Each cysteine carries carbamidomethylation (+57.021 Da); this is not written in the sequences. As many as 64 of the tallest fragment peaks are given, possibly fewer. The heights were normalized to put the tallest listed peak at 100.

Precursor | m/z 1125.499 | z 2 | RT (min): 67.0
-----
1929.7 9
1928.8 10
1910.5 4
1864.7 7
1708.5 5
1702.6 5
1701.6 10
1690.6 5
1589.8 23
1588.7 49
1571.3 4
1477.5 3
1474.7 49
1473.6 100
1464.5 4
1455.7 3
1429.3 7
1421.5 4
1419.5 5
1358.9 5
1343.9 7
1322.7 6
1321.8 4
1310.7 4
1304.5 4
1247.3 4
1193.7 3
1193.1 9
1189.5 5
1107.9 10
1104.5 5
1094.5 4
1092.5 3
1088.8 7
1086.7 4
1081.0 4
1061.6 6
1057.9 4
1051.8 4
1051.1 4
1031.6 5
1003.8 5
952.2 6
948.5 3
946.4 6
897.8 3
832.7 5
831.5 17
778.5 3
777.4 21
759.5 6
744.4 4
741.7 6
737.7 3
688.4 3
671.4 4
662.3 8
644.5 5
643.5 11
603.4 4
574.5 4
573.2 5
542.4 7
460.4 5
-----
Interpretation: ASVQYLDPEDADDSTTGYFR
P(correct): 99%
Monoisotopic mass: 2248.9760 Da
Backbone bonds with an ion: 10 of 19
Neutral mass: 2248.983 Da
Residues the ladder does not order: A1-Q4, P8-A11, T16-Y18, F19-R20
Annotated peaks:
y5 643.5
y6 +T 744.4
y7 +S 831.5
y8 +D 946.4
y9 +D 1061.6
y13 1473.6
y14 +D 1588.7
y15 +L 1701.6
y16 +Y 1864.7
b6 662.3
b7 +D 777.4
b11 1189.5
b12 +D 1304.5
b13 +D 1419.5
b18 1928.8
y13-H2O 1455.7
b7-H2O 759.5
b16-H2O 1690.6
y5 isotope 644.5
b7 isotope 778.5
y13 isotope 1474.7
y14 isotope 1589.8
y15 isotope 1702.6
b18 isotope 1929.7

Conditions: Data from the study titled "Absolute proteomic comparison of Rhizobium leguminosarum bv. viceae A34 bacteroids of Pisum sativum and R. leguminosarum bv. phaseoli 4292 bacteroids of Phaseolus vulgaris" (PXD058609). Bacteroid proteomes of near isogenic Rhizobium leguminosarum strains were compared between pea nodules (bv. viciae A34) and common bean nodules (bv. phaseoli 4292). Absolute protein abundance was measured with a Hi3 spike-in standard, using three biological replicates each run three times. Conditions of this sample: material: root nodule bacteroids. Peptides were produced with trypsin as the protease. The instrument in this experiment was LTQ Orbitrap; ions were fragmented by CID. Fragment tolerance: 0.5 m/z.